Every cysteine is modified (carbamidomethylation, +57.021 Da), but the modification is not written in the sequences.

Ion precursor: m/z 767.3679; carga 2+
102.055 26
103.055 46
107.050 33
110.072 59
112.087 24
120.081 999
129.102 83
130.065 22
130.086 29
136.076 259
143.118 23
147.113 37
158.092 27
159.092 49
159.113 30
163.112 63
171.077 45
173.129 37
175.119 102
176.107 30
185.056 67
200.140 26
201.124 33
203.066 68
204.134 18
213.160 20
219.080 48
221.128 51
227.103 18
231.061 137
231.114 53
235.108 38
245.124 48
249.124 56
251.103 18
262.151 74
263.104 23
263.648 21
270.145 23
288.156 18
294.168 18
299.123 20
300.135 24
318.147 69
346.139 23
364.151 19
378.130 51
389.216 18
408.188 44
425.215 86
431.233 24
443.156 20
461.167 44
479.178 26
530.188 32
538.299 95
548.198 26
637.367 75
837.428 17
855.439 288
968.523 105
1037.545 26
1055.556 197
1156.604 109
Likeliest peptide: DDFTSLSMVLYSR
Match probability: 99%
Mods: none; Chemical formula: C67H104N16O23S; Monoisotopic mass: 1532.7181 Da; Mass error: +2.1 ppm; Explained intensity: 81%; Bonds covered: 10 of 12; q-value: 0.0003; From protein: Vitamin D-binding protein (GC, F6T0P6); Location: 52-64; Organism: Equus caballus
Peaks accounted for: 175.119 y1, 262.151 y2, 425.215 y3, 538.299 y4, 637.367 y5, 855.439 y7, 968.523 y8, 1055.556 y9, 1156.604 y10, 231.061 b2, 378.130 b3, 479.178 b4, 158.092 y1-NH3, 245.124 y2-NH3, 408.188 y3-NH3, 837.428 y7-H2O, 1037.545 y9-H2O, 461.167 b4-H2O, 548.198 b5-H2O, 203.066 a2, 173.129 SL-CO internal, 201.124 SL internal, 213.160 VL internal, 219.080 SM internal, 221.128 FT-CO internal, 231.114 FT-H2O internal, 235.108 DF-CO internal, 249.124 FT internal, 251.103 YS internal, 263.104 DF internal, 270.145 SLS-H2O internal, 288.156 SLS internal, 300.135 SMV-H2O internal, 318.147 SMV internal, 346.139 DFT-H2O internal, 364.151 DFT internal, 431.233 LSMV internal, 112.087 imm. R-NH3, 120.081 imm. F, 136.076 imm. Y

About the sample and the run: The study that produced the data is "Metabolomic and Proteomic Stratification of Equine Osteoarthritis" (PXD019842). Sampled organism(s): Equus caballus. Sample details: material: synovial fluid; extract: native (no depletion). Peptides were generated by digestion with trypsin. Which instrument? Q Exactive.